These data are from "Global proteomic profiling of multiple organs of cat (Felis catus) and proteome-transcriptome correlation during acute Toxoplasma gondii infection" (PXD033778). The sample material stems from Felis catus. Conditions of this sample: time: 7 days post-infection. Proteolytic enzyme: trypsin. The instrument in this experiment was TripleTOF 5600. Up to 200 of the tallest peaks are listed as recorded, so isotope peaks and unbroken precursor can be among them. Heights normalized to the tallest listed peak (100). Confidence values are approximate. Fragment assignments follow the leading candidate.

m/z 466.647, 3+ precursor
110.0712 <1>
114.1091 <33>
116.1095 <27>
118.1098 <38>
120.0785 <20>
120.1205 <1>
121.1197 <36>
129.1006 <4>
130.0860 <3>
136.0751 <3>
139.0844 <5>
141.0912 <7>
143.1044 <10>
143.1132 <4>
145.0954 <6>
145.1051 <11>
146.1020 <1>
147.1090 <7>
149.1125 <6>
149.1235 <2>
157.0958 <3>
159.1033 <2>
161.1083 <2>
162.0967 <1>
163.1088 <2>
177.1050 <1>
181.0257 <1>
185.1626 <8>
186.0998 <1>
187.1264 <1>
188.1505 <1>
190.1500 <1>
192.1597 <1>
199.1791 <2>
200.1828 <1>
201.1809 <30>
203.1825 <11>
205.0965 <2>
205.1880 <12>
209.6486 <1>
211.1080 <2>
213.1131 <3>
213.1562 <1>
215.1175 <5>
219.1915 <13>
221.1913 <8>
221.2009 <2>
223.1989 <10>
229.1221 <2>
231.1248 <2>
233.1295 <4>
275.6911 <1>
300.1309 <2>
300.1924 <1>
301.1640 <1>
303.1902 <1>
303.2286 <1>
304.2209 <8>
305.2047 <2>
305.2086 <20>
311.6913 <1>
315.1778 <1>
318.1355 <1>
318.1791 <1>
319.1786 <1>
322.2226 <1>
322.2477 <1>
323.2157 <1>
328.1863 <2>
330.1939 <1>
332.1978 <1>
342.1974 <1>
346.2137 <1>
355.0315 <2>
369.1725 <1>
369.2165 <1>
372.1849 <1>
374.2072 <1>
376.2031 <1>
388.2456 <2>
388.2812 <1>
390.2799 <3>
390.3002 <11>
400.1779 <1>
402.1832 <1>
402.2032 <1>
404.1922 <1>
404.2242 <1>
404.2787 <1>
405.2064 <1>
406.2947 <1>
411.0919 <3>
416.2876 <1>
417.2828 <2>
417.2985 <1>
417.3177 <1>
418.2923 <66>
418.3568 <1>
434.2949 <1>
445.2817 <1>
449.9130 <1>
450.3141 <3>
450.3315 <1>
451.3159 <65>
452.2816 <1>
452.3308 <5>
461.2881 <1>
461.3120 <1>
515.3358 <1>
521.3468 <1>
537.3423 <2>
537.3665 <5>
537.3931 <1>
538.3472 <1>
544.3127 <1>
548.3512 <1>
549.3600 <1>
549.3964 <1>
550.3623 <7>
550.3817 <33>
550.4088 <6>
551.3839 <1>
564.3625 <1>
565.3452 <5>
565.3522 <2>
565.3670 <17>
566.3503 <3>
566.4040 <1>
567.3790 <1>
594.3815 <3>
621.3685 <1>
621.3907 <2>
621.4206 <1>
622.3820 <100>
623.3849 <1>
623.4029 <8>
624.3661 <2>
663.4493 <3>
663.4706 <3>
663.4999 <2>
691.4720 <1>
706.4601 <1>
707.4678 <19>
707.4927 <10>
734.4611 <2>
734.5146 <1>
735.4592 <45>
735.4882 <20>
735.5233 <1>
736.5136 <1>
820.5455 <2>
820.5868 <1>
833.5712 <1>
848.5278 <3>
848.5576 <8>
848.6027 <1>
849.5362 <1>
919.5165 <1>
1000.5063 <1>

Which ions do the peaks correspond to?
reporter = 114.11, reporter = 116.11, reporter = 118.11, reporter = 120.12, reporter = 121.12, internal LV-CO = 185.16, internal FG = 205.10, internal LV = 213.16, y_2^2 = 275.69, whole tag = 305.21, internal FGL = 318.18, a_1 = 390.30, y_5^2 = 417.28, b_1 = 418.29, y_1-NH3 = 434.29, y_1 = 451.32, a_2 = 537.37, y_2 = 550.38, y_2+i = 551.38, b_2 = 565.37, a_3 = 594.38, b_3 = 622.38, b_3+i = 623.38, y_3 = 663.47, a_4 = 707.47, b_4 = 735.46, y_5 = 833.57, b_5 = 848.56

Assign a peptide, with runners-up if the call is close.
[iTRAQ8plex]-LFGLLVK[iTRAQ8plex]
Confidence: high, 99%